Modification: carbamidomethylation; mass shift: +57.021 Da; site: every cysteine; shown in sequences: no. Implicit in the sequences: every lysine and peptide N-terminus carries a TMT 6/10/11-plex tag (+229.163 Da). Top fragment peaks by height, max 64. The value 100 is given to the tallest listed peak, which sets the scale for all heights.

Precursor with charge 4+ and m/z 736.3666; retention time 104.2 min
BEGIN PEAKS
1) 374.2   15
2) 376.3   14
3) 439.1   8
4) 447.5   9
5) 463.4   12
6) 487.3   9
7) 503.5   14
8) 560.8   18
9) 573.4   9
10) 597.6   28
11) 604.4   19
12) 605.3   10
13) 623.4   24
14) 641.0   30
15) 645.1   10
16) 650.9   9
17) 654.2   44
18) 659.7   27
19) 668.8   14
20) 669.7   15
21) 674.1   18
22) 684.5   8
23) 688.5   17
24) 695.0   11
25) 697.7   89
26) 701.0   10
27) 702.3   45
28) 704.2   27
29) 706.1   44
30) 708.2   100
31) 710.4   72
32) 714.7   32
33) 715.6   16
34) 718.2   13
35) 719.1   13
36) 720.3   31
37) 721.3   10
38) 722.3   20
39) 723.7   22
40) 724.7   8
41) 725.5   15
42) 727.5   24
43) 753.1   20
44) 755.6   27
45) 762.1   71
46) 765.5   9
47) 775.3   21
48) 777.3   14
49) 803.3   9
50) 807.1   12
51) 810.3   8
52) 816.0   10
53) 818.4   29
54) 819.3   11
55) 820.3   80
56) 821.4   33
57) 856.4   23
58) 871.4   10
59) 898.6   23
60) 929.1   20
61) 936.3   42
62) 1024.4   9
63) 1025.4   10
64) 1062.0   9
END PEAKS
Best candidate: YQ[Deamidated]ADIPEM[Oxidation]LLEGESDEREQSK
Confidence: 60%
Alternatives: YQADIPEM[Oxidation]LLEGESDEREQSK via the M+1 peak (prob. 30%)
Protein: Metastasis-associated protein MTA3 (MTA3, Q9BTC8)
Protein positions: 156-176
Species: Homo sapiens
Precursor neutral mass: 2941.437 Da
Peak identities for the leading candidate: y1 = 376.3; y5^2 = 439.1; y2 = 463.4; y8^2 = 604.4; y10^2 = 697.7; b4 = 708.2; y4 = 720.3; y4+i = 721.3; y11^2 = 762.1; b11^2 = 775.3; b5-H2O = 803.3; y12^2 = 818.4

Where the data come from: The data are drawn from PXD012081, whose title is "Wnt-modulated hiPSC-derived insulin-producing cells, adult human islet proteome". The material is from Homo sapiens. Recorded for this sample: run type: fraction series; material: hiPSC-derived pancreatic endocrine cells and adult pancreatic islets (mixed in TMT pool); extract: basic pH reversed-phase peptide fraction. Proteins were subjected to digestion with trypsin. Run on Orbitrap Fusion, fragmented with CID. Low-resolution MS/MS; allow 0.5 m/z on fragment masses.